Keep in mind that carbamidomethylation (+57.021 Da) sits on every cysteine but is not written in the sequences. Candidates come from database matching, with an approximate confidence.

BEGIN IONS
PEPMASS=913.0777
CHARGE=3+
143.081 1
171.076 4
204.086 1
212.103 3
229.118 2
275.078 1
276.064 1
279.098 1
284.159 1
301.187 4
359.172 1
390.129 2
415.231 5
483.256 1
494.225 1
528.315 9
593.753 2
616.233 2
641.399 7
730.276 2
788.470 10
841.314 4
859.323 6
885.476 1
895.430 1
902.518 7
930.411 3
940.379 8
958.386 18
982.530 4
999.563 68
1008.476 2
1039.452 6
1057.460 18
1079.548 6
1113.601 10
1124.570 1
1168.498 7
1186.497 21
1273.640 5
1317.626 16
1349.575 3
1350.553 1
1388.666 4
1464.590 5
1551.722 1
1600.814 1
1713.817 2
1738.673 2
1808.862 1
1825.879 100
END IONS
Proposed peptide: EEYGHNEVVEYDCNPNFIINGPK, 99%
Precursor mass error: -0.5 ppm
Share of listed intensity explained: 63%
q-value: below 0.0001
From protein: Complement factor H-related protein 5 (CFHR5, Q9BXR6)
Observed mass: 2736.211 Da
Fragment ions:
* 212.103 = internal NP
* 229.118 = internal EV
* 276.064 = internal DC
* 279.098 = internal YD
* 284.159 = y3-NH3+
* 301.187 = y3+
* 359.172 = internal PNF
* 415.231 = y4+
* 528.315 = y5+
* 593.753 = b10++
* 616.233 = b5+
* 641.399 = y6+
* 730.276 = b6+
* 788.470 = y7+
* 841.314 = b7-H2O+
* 859.323 = b7+
* 885.476 = y8-NH3+
* 902.518 = y8+
* 940.379 = b8-H2O+
* 958.386 = b8+
* 982.530 = y9-NH3+
* 999.563 = y9+
* 1039.452 = b9-H2O+
* 1057.460 = b9+
* 1113.601 = y10+
* 1168.498 = b10-H2O+
* 1186.497 = b10+
* 1273.640 = y11+
* 1349.575 = b11+
* 1388.666 = y12+
* 1464.590 = b12+
* 1551.722 = y13+
* 1738.673 = b14+

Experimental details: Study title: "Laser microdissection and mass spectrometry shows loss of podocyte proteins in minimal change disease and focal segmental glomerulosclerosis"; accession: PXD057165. Sample source (organism): Homo sapiens. The sample: material: kidney glomeruli (laser-microdissected, FFPE biopsy); clinical group: membranous nephropathy. The protease here was trypsin. Acquired on Q Exactive.